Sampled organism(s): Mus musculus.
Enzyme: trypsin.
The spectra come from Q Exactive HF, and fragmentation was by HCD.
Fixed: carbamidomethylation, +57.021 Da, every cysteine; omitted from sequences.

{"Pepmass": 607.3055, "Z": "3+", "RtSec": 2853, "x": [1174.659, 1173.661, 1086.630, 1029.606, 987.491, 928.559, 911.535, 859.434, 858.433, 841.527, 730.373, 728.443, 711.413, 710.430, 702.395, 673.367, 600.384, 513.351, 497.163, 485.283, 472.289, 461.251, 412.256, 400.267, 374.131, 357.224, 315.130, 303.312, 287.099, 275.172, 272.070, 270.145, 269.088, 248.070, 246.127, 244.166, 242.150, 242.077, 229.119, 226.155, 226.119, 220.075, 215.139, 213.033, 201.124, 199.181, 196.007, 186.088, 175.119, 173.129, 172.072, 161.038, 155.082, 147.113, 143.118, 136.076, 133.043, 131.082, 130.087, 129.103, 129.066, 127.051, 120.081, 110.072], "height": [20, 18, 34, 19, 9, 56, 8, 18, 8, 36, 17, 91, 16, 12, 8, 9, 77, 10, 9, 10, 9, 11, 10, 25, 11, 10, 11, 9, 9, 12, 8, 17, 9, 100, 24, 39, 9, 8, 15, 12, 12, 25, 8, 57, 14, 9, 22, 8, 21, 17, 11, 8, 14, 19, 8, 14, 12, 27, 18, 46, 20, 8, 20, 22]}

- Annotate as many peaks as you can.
  147.113 y1; 244.166 y2; 400.267 y3; 513.351 y4; 600.384 y5; 728.443 y6; 841.527 y7; 928.559 y8; 1029.606 y9; 1086.630 y10; 1173.661 y11; 730.373 y14 2+; 248.070 b2; 129.103 y1-H2O; 130.087 y1-NH3; 226.155 y2-H2O; 710.430 y6-H2O; 711.413 y6-NH3; 911.535 y8-NH3; 220.075 a2; 172.072 internal-GN; 173.129 internal-SI-CO; 201.124 internal-SI; 229.119 internal-ID; 242.150 internal-IQ; 287.099 internal-DGN; 357.224 internal-SLR; 374.131 internal-DGNS; 485.283 internal-QSLR; 133.043 imm(C(cam)); 1174.659 y11 13C

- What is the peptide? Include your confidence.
  SCIDGNSGTSIQSLRPK
Confidence in the match: 99%
Also possible: none in contention

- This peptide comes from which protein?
  1-acylglycerol-3-phosphate O-acyltransferase ABHD5 (Abhd5, Q9DBL9), residues 300 to 316.

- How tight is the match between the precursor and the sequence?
  The error is +2.9 ppm, given a calculated m/z of 607.3037.

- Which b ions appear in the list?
  b2.

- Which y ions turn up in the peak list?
  y1, y2, y3, y4, y5, y6, y7, y8, y9, y10, y11 and y14.